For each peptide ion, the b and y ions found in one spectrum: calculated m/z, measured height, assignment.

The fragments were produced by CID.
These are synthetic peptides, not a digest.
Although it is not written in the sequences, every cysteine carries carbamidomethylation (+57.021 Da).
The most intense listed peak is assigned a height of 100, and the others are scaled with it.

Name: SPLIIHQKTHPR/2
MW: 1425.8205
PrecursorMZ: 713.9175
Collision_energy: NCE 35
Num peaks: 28
272.17 25 y(2)
298.18 22 b(3)
331.21 1 b(6)^2+
395.23 1 b(7)^2+
409.23 22 y(3)
411.26 22 b(4)
452.25 10 y(7)^2+
459.28 1 b(8)^2+
508.79 17 y(8)^2+
510.28 36 y(4)
524.34 14 b(5)
565.33 29 y(9)^2+
578.34 1 b(10)^2+
621.88 28 y(10)^2+
626.86 2 b(11)^2+
638.37 31 y(5)
661.40 20 b(6)
670.40 12 y(11)^2+
766.43 44 y(6)
789.46 20 b(7)
903.49 100 y(7)
917.56 16 b(8)
1016.57 62 y(8)
1018.60 8 b(9)
1129.66 17 y(9)
1155.66 25 b(10)
1242.74 4 y(10)
1252.72 2 b(11)

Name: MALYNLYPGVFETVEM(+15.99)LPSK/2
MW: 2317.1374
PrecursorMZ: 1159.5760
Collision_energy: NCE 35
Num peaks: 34
331.20 1 y(3)
444.28 1 y(4)
479.23 1 b(4)
591.32 1 y(5)
593.28 2 b(5)
648.33 1 y(11)^2+
706.36 6 b(6)
720.36 2 y(6)
725.37 1 y(13)^2+
819.43 1 y(7)
863.44 1 y(15)^2+
869.42 11 b(7)
920.46 3 y(16)^2+
920.48 3 y(8)
966.48 1 b(8)
1023.50 1 b(9)
1049.52 3 y(9)
1058.54 1 y(18)^2+
1094.06 1 y(19)^2+
1122.57 5 b(10)
1196.59 13 y(10)
1269.63 1 b(11)
1295.66 2 y(11)
1352.68 4 y(12)
1398.68 1 b(12)
1449.73 100 y(13)
1499.72 1 b(13)
1598.79 1 b(14)
1612.79 23 y(14)
1725.88 3 y(15)
1727.83 1 b(15)
1839.92 2 y(16)
1874.87 1 b(16)
1987.95 2 b(17)

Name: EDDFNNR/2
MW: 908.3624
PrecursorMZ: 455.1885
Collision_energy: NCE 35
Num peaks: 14
175.12 27 y(1)
245.08 8 b(2)
275.64 8 y(4)^2+
289.16 44 y(2)
333.15 26 y(5)^2+
360.10 5 b(3)
390.67 16 y(6)^2+
403.20 100 y(3)
507.17 4 b(4)
550.27 20 y(4)
621.22 4 b(5)
665.30 15 y(5)
735.26 12 b(6)
780.33 7 y(6)

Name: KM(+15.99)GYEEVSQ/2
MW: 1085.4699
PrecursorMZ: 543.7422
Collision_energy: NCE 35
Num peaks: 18
234.11 42 y(2)
276.14 1 b(2)
313.14 1 b(5)^2+
333.16 6 b(3)
333.18 6 y(3)
377.66 1 b(6)^2+
427.19 4 b(7)^2+
462.22 8 y(4)
470.71 6 b(8)^2+
496.22 5 b(4)
591.26 3 y(5)
625.27 9 b(5)
754.31 16 b(6)
754.33 16 y(6)
811.35 2 y(7)
853.38 100 b(7)
940.41 51 b(8)
958.38 1 y(8)

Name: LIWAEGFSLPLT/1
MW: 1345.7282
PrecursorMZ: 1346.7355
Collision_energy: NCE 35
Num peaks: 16
413.25 1 b(3)
443.29 5 y(4)
530.32 1 y(5)
613.33 19 b(5)
670.36 43 b(6)
677.39 92 y(6)
734.41 9 y(7)
817.42 16 b(7)
863.45 4 y(8)
904.46 20 b(8)
934.49 3 y(9)
1017.54 37 b(9)
1114.59 15 b(10)
1120.57 16 y(10)
1227.68 100 b(11)
1233.65 1 y(11)

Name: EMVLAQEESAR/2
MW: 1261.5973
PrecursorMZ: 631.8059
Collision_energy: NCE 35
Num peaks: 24
246.16 5 y(2)
261.09 10 b(2)
296.14 1 y(5)^2+
333.19 18 y(3)
360.16 18 b(3)
360.17 18 y(6)^2+
395.69 2 y(7)^2+
452.23 11 y(8)^2+
462.23 18 y(4)
473.24 11 b(4)
501.76 30 y(9)^2+
544.28 19 b(5)
567.28 4 y(10)^2+
591.27 54 y(5)
672.34 7 b(6)
719.33 70 y(6)
790.37 100 y(7)
801.38 6 b(7)
903.45 57 y(8)
930.42 7 b(8)
1002.52 15 y(9)
1017.46 4 b(9)
1088.49 4 b(10)
1133.56 1 y(10)

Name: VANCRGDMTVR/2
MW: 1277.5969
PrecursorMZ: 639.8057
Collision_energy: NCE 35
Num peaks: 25
274.19 3 y(2)
285.16 1 b(3)
301.15 1 b(5)^2+
311.15 1 y(5)^2+
375.24 3 y(3)
387.17 1 b(7)^2+
417.72 2 y(7)^2+
445.19 3 b(4)
497.73 5 y(8)^2+
503.22 5 b(9)^2+
506.28 94 y(4)
552.75 2 b(10)^2+
554.75 5 y(9)^2+
590.27 4 y(10)^2+
601.29 9 b(5)
621.30 16 y(5)
658.31 1 b(6)
678.32 18 y(6)
773.34 100 b(7)
834.43 5 y(7)
904.38 6 b(8)
994.46 1 y(8)
1005.42 9 b(9)
1104.49 18 b(10)
1108.50 1 y(9)

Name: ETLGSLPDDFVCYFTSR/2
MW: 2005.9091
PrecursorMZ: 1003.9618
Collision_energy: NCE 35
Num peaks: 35
344.18 1 b(3)
363.20 3 y(3)
401.20 1 b(4)
488.24 2 b(5)
510.27 6 y(4)
540.25 1 y(8)^2+
601.32 8 b(6)
655.28 1 y(10)^2+
673.33 6 y(5)
698.37 1 b(7)
703.81 7 y(11)^2+
760.35 5 y(12)^2+
803.86 1 y(13)^2+
813.40 1 b(8)
832.37 5 y(14)^2+
833.36 19 y(6)
888.92 13 y(15)^2+
928.43 2 b(9)
932.43 6 y(7)
939.44 1 y(16)^2+
1075.49 1 b(10)
1079.50 5 y(8)
1174.56 3 b(11)
1194.52 4 y(9)
1309.55 1 y(10)
1334.59 1 b(12)
1406.60 100 y(11)
1497.66 2 b(13)
1519.69 8 y(12)
1606.72 2 y(13)
1644.73 1 b(14)
1663.74 2 y(14)
1745.77 1 b(15)
1776.83 1 y(15)
1832.80 1 b(16)

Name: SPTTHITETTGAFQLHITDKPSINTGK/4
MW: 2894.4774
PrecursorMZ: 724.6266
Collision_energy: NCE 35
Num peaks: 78
204.13 1 y(2)
210.12 1 y(4)^2+
282.17 1 y(8)^3+
286.14 1 b(3)
305.18 1 y(3)
310.17 1 y(6)^2+
320.51 1 y(9)^3+
354.19 1 y(10)^3+
358.70 11 y(7)^2+
369.69 2 b(7)^2+
387.19 1 b(4)
419.22 2 y(4)
422.75 13 y(8)^2+
434.21 3 b(8)^2+
437.57 1 y(12)^3+
480.26 1 y(9)^2+
484.74 4 b(9)^2+
524.25 4 b(5)
530.79 4 y(10)^2+
532.31 4 y(5)
535.26 3 b(10)^2+
563.77 3 b(11)^2+
587.33 7 y(11)^2+
590.66 14 y(16)^3+
599.29 8 b(12)^2+
609.66 16 y(17)^3+
612.65 1 b(17)^3+
619.34 6 y(6)
637.33 13 b(6)
646.33 2 b(18)^3+
655.86 14 y(12)^2+
672.83 4 b(13)^2+
684.67 2 b(19)^3+
712.40 25 y(13)^2+
716.39 54 y(7)
727.37 1 b(20)^3+
736.85 2 b(14)^2+
738.38 4 b(7)
759.72 2 b(21)^3+
776.43 26 y(14)^2+
788.73 1 b(22)^3+
791.42 6 y(22)^3+
793.40 2 b(15)^2+
826.43 2 b(23)^3+
844.49 8 y(8)
849.96 61 y(15)^2+
861.93 5 b(16)^2+
864.44 1 b(24)^3+
867.42 11 b(8)
885.48 27 y(16)^2+
913.99 100 y(17)^2+
917.13 3 b(26)^3+
918.47 5 b(17)^2+
936.82 2 y(26)^3+
959.52 3 y(9)
968.47 9 b(9)
1015.04 19 y(19)^2+
1026.51 22 b(19)^2+
1060.56 5 y(10)
1069.52 3 b(10)
1079.56 3 y(20)^2+
1090.55 11 b(20)^2+
1126.54 2 b(11)
1130.08 6 y(21)^2+
1173.65 2 y(11)
1182.60 1 b(22)^2+
1186.63 3 y(22)^2+
1197.57 7 b(12)
1239.14 1 b(23)^2+
1255.16 1 y(23)^2+
1296.16 1 b(24)^2+
1305.68 1 y(24)^2+
1310.71 1 y(12)
1344.64 1 b(13)
1346.68 1 b(25)^2+
1423.79 1 y(13)
1472.70 1 b(14)
1585.79 1 b(15)

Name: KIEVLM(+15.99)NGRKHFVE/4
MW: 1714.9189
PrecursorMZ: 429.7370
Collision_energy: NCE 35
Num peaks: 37
148.06 18 y(1)
186.12 1 b(3)^2+
242.19 2 b(2)
247.13 2 y(2)
266.13 1 y(4)^2+
272.49 1 y(6)^3+
291.50 1 y(7)^3+
292.19 2 b(5)^2+
329.51 2 y(8)^3+
330.18 1 y(5)^2+
353.20 2 b(9)^3+
365.71 8 b(6)^2+
371.23 9 b(3)
378.52 6 y(9)^3+
394.20 5 y(3)
408.23 4 y(6)^2+
416.22 21 y(10)^3+
436.74 2 y(7)^2+
449.24 3 y(11)^3+
451.24 1 b(8)^2+
470.30 38 b(4)
490.61 4 b(12)^3+
493.76 33 y(8)^2+
523.63 80 b(13)^3+
529.95 11 y(13)^3+
531.26 5 y(4)
567.28 100 y(9)^2+
583.38 10 b(5)
593.34 2 b(10)^2+
623.82 17 y(10)^2+
659.35 1 y(5)
673.36 7 y(11)^2+
730.42 2 b(6)
737.88 1 y(12)^2+
815.45 1 y(6)
844.46 1 b(7)
872.47 1 y(7)

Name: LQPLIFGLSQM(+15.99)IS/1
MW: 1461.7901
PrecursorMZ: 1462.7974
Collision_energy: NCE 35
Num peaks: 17
452.29 1 b(4)
494.23 1 y(4)
565.37 1 b(5)
581.26 2 y(5)
694.34 1 y(6)
712.44 4 b(6)
751.37 8 y(7)
769.46 5 b(7)
882.54 28 b(8)
898.43 23 y(8)
969.58 14 b(9)
1011.52 9 y(9)
1097.64 17 b(10)
1221.65 93 y(11)
1244.67 48 b(11)
1349.71 1 y(12)
1357.75 100 b(12)

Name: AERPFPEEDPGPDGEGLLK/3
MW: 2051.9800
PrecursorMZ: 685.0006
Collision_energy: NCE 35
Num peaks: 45
201.09 1 b(2)
260.20 1 y(2)
280.18 1 y(5)^2+
301.16 1 b(5)^2+
349.68 1 b(6)^2+
357.19 6 b(3)
373.28 1 y(3)
414.73 13 y(8)^2+
430.30 2 y(4)
443.24 2 y(9)^2+
454.24 1 b(4)
478.73 8 b(8)^2+
491.76 100 y(10)^2+
536.24 32 b(9)^2+
549.28 18 y(11)^2+
559.34 1 y(5)
584.77 12 b(10)^2+
601.31 12 b(5)
613.28 20 b(11)^2+
616.37 6 y(6)
678.32 1 y(13)^2+
698.36 1 b(6)
719.32 2 b(13)^2+
726.85 8 y(14)^2+
731.39 2 y(7)
747.83 1 b(14)^2+
800.38 1 y(15)^2+
812.35 2 b(15)^2+
827.40 6 b(7)
828.45 20 y(8)
840.86 1 b(16)^2+
848.91 7 y(16)^2+
885.47 12 y(9)
897.40 8 b(17)^2+
926.96 2 y(17)^2+
953.94 3 b(18)^2+
956.45 8 b(8)
982.52 24 y(10)
991.48 1 y(18)^2+
1071.47 51 b(9)
1097.55 3 y(11)
1168.53 1 b(10)
1225.55 4 b(11)
1226.59 3 y(12)
1355.63 1 y(13)